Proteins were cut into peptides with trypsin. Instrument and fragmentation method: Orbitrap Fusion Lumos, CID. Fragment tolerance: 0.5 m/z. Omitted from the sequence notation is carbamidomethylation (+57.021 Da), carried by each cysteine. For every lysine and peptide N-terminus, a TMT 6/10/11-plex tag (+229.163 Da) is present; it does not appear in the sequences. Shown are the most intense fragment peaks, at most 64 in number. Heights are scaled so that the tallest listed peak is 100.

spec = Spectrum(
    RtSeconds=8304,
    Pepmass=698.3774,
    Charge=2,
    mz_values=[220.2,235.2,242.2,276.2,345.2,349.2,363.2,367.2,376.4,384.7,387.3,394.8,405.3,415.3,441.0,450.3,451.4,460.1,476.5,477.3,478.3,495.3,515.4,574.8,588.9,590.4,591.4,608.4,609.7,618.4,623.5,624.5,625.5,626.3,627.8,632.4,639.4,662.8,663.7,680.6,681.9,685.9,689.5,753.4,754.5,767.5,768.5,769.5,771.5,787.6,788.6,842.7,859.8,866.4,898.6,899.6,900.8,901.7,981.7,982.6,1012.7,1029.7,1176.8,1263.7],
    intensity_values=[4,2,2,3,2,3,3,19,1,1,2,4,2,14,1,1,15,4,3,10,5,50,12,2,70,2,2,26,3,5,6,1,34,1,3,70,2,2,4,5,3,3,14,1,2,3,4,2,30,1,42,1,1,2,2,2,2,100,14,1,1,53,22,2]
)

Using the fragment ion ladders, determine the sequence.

For precursor m/z 698.3774 and charge 2+: neutral mass 1394.740 Da.

Starting from water plus a proton (19.018), the y series reads from the C-terminus:
y2 220.2: +201.2 = perhaps N + S (order unknown)
y3 367.2: +147.0 = F
y4 495.3: +128.1 = Q
y5 608.4: +113.1 = L/I
y6 771.5: +163.1 = Y
y8 981.7: +210.2 = perhaps L/I + P (order unknown)
Interval from the last y ion to the full peptide (MH+): 414.0 = perhaps A + N, or G + Q, after taking off the terminal +229.16 (order unknown)

Here is the b series, read from the N-terminus and starting from a proton (1.007):
b2 415.3: +414.3 = perhaps A + N, or G + Q, after taking off the terminal +229.16 (order unknown)
b4 625.5: +210.2 = perhaps L/I + P (order unknown)
b5 788.6: +163.1 = Y
b6 901.7: +113.1 = L/I
b7 1029.7: +128.0 = Q
b8 1176.8: +147.1 = F
b9 1263.7: +86.9 = S
MH+ - H2O - last b ion: 114.0 = N

These steps get as far as [gap 414.3][gap 210.2]YLQFSN, leaving the gaps open. Leu and Ile weigh the same, so both are written L.

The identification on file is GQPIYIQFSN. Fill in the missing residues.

(+229.16)-GQ weighs 414.243, for the gap of 414.3.
PI weighs 210.137, for the gap of 210.2.
Whole peptide: calculated 1394.740 Da, measured 1394.740.

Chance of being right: 0.99
Assignments: 220.2 = y2, 367.2 = y3, 495.3 = y4, 608.4 = y5, 771.5 = y6, 981.7 = y8, 415.3 = b2, 625.5 = b4, 788.6 = b5, 901.7 = b6, 1029.7 = b7, 1176.8 = b8, 1263.7 = b9, 349.2 = y3-H2O, 477.3 = y4-H2O, 866.4 = y7-H2O, 689.5 = precursor-H2O++, 626.3 = b4 isotope, 982.6 = y8 isotope